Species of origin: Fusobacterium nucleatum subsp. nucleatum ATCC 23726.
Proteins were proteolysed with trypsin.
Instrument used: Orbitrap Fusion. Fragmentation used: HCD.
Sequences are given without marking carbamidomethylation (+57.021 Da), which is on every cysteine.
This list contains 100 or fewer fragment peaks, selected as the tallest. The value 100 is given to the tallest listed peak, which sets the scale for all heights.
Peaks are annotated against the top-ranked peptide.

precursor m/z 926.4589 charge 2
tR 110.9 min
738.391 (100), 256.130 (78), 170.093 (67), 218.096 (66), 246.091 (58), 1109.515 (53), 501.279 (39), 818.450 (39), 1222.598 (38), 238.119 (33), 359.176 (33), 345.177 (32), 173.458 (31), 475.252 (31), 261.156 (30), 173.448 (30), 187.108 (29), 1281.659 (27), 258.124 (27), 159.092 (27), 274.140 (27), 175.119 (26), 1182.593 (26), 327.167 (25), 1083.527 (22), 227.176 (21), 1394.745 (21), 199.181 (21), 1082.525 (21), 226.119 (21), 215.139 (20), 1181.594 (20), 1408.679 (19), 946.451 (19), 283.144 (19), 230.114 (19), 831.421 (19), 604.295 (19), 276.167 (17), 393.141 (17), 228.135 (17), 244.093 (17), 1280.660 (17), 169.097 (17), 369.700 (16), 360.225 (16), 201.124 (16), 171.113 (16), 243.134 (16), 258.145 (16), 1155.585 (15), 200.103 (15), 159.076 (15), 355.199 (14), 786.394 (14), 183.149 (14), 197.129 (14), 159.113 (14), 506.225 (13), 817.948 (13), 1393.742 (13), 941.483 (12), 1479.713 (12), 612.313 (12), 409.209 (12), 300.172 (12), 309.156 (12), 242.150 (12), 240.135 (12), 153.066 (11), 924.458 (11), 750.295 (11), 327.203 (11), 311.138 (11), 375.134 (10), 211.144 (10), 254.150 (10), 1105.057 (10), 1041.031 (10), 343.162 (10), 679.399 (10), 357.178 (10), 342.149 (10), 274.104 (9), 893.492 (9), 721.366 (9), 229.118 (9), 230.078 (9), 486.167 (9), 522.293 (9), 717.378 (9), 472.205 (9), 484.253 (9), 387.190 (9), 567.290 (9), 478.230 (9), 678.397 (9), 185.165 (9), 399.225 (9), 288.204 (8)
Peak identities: b3-18 at 256.130; y9 at 1109.515; y10 at 1222.598; int SSVA at 345.177; y4 at 475.252; y2 at 261.156; b2 at 187.108; Imm-W at 159.092; b3 at 274.140; y11 at 1408.679; y8 at 946.451; y7 at 831.421; y5 at 604.295; int YDN at 393.141; b2-18 at 169.097; y3 at 360.225; int SVA at 258.145; b4-18 at 355.199; a2 at 159.113; int LYDN at 506.225; y12 at 1479.713; b6-18 at 612.313; int SVA-18 at 240.135; int DNL at 343.162; int NLE at 357.178; y6 at 717.378; int DNLE at 472.205
Top candidate: VSSVAWLYDNLEDVNK
Confidence in the match: 99%
Mods: none
Formula: C83H126N20O28
Explained intensity: 30%
Bonds covered: 13 of 15
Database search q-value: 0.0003
Observed mass: 1850.903 Da